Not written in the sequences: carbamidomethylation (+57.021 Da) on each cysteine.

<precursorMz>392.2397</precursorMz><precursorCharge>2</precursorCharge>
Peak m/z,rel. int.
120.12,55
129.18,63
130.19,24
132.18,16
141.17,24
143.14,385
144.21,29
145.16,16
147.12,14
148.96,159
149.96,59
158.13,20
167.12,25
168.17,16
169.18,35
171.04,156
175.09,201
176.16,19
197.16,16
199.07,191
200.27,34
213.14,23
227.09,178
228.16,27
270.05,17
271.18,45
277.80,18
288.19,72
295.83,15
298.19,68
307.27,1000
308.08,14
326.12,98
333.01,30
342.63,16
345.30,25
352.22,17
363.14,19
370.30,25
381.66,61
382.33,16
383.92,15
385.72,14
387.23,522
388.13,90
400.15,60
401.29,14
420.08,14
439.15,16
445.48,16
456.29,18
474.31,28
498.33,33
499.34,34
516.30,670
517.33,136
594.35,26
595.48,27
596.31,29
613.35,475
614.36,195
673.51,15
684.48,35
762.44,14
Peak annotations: y_1 +R 175.09; y_2 +I 288.19; y_3 +V 387.23; y_4 +E 516.30; y_5 +P 613.35; y_5^2 307.27; y_6 +A 684.48; b_2 +VA 171.04; y_1-NH3 158.13; y_2-NH3 271.18; y_3-NH3 370.30; y_4-H2O 498.33; y_4-NH3 499.34; y_5-NH3 596.31; a_2 143.14; y_3 13C 388.13; y_4 13C 517.33; y_5 13C 614.36
Putative peptide: VAPEVIR
Certainty: secure, 99%
Next best: none in contention
Modifications: none
Calculated monoisotopic mass: 782.4650 Da
Precursor mass error: -0.2 ppm
Intensity explained: 71%
Neutral mass: 782.465 Da
Residues whose order the peaks leave open: none

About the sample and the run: The sample was prepared from Methylorubrum extorquens PA1. The sample: strain: PA1; material: bacterial cells; setting: in planta (Arabidopsis thaliana phyllosphere). Peptides were generated by digestion with trypsin. For these measurements the instrument was Orbitrap Fusion and fragmentation was done by HCD. Fragment masses are of low resolution, good to about 0.5 m/z.